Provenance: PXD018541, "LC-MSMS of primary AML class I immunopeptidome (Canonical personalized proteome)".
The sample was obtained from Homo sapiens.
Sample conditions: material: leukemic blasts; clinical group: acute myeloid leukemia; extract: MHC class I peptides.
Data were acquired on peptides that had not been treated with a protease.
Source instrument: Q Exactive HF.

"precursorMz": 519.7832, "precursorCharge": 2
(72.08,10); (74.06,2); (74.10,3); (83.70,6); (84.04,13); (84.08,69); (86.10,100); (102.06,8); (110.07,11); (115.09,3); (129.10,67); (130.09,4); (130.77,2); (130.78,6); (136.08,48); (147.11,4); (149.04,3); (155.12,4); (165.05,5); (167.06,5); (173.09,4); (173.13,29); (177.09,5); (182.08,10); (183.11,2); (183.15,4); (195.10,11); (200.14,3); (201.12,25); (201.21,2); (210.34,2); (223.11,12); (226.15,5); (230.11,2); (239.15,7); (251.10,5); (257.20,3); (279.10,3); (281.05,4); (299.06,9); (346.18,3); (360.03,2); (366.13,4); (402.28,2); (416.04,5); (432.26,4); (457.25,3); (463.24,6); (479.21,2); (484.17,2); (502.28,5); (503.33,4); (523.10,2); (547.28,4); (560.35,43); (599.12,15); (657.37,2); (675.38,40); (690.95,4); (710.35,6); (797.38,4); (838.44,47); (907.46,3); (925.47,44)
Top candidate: ISYDGTVRK
Confidence: high
Molecular formula: C45H75N13O15
Intensity explained: 75%
Protein match: T cell receptor gamma variable 9 (TRGV9, Q99603)
Protein positions: 72-80
Protein's organism: Homo sapiens
Observed mass: 1037.552 Da
Assignments: imm. L/I (86.10), imm. K-NH3 (84.08), y1-H2O (129.10), imm. Y (136.08), y7 (838.44), y8 (925.47), y5 (560.35), y6 (675.38), a2 (173.13), b2 (201.12), internal-SY-CO (223.11), imm. V (72.08), y8++ (463.24), internal-SY (251.10), y1 (147.11), y1-NH3 (130.09), y4 (503.33), internal-SYD (366.13), internal-YD (279.10), y8-H2O (907.46), b3-H2O (346.18), b2-H2O (183.11), y3 (402.28), b4 (479.21), y6-H2O (657.37), imm. T (74.06)